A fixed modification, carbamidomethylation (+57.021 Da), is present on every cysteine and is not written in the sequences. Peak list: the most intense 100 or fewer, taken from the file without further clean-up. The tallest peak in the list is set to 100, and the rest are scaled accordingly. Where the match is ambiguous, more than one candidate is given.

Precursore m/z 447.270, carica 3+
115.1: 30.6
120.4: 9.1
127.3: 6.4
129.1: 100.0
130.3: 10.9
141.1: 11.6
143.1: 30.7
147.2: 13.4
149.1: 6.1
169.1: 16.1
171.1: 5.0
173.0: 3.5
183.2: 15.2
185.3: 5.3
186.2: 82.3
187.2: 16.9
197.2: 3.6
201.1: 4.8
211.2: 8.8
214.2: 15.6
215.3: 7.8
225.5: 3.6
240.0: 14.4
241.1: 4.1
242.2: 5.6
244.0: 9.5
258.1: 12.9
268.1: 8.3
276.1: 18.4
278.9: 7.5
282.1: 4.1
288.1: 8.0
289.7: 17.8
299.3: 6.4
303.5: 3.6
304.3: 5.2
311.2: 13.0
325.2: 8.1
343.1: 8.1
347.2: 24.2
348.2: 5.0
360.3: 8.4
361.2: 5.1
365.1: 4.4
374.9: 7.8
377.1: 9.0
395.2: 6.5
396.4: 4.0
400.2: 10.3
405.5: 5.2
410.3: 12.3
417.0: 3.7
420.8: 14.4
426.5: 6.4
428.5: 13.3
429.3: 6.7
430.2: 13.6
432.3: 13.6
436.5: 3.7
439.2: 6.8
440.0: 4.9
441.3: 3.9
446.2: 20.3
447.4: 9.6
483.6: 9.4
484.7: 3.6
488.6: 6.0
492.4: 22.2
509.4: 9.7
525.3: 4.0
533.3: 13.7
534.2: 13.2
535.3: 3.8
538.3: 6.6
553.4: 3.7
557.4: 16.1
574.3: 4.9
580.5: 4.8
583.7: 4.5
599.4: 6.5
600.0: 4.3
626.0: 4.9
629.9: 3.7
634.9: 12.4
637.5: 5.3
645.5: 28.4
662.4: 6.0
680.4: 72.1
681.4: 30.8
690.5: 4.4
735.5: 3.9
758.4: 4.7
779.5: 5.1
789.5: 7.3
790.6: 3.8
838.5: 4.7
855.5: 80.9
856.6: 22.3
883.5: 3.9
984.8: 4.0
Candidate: AATLKPIAQVAEK
Match confidence: high, 99%
Calculated monoisotopic mass: 1338.7871 Da
Share of listed intensity explained: 36%
Bonds covered: 11 of 12
Protein: Formate--tetrahydrofolate ligase (fhs, A9VZT0)
Neutral mass: 1338.788 Da
Order not fixed by the main ion series: Q9-V10
Assigned peaks: a(2) 115.1 | y(1)-18 129.1 | b(2) 143.1 | y(1) 147.2 | b(3) 244.0 | y(2)-18 258.1 | y(2) 276.1 | y(3) 347.2 | y(11)^3 400.2 | y(8)^2 428.5 | y(9)^2 492.4 | y(5) 574.3 | y(11)^2 599.4 | y(12)^2 634.9 | y(6) 645.5 | y(7) 758.4 | y(8) 855.5 | y(8) isotope 856.6

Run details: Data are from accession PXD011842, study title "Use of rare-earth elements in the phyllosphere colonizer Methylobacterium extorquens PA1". The specimen is from Methylorubrum extorquens PA1. Recorded for this sample: strain: PA1; material: bacterial cells. Protein digestion was performed with trypsin. Spectra were recorded on Orbitrap Fusion using HCD fragmentation. Fragment masses are of low resolution, good to about 0.5 m/z.